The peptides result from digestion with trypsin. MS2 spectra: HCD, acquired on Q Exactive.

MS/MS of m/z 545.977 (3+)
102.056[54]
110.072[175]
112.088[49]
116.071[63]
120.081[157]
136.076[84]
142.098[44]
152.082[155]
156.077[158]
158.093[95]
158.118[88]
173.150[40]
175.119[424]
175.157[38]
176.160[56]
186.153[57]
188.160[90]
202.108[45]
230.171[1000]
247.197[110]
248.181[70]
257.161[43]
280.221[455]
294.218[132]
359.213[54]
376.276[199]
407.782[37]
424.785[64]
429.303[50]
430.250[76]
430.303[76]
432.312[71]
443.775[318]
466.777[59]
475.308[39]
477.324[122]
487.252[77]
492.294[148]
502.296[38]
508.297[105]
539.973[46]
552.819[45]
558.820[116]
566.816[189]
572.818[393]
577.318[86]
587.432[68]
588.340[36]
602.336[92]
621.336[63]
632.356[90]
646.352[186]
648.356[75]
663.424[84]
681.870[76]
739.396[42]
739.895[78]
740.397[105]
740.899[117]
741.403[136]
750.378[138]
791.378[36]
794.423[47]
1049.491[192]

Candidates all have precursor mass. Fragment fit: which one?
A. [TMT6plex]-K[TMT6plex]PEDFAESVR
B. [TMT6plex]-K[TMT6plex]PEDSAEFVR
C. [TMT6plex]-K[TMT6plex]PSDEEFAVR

The answer is C. Matching b and y ions: 5 for A, 7 for B and 12 for C.

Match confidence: 99%
Assignments: E immonium 102.056; R-NH3 immonium 112.088; F immonium 120.081; y1-NH3 158.093; y1 175.119; tag ion 230.171; y2-NH3 257.161; b1++ 294.218; b4++ 443.775; y4 492.294; b5++ 508.297; prec-H2O+++ 539.973; b6++ 572.818; b1 587.432; y5 621.336; b7++ 646.352; b8++ 681.870; y6 750.378; y9 1049.491